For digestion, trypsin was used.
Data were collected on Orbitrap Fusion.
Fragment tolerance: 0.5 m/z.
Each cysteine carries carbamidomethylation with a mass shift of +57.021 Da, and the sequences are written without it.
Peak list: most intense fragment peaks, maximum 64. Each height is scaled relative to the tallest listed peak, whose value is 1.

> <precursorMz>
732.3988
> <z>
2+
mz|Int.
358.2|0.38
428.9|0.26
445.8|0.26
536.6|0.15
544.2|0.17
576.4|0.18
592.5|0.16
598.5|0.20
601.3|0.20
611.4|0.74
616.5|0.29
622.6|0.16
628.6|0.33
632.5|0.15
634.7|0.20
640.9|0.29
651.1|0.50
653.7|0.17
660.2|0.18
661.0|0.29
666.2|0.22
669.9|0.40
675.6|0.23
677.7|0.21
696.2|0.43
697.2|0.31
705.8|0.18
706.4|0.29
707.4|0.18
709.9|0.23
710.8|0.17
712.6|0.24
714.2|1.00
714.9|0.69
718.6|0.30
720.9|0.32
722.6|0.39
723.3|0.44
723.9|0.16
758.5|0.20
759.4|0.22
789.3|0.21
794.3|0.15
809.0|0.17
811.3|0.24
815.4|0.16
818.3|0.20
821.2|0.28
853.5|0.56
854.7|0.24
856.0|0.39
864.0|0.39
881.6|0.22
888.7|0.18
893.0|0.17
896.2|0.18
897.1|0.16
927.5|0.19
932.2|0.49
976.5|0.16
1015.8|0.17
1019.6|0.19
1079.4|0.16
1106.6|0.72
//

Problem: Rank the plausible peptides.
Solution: AIAELIFGGFSPGGK
How sure: near certain

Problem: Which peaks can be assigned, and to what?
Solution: {"b6": 611.4, "b11": 1106.6, "y9": 853.5, "p-18^2+": 723.3, "y4": 358.2, "y8": 706.4, "b7": 758.5, "b10": 1019.6, "b8": 815.4}

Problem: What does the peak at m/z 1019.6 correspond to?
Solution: m/z: 1019.6 | Ion: b10 | Description: the first 10 residues (AIAELIFGGF), charge 1+

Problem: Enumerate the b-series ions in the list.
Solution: b6, b7, b8, b10 and b11.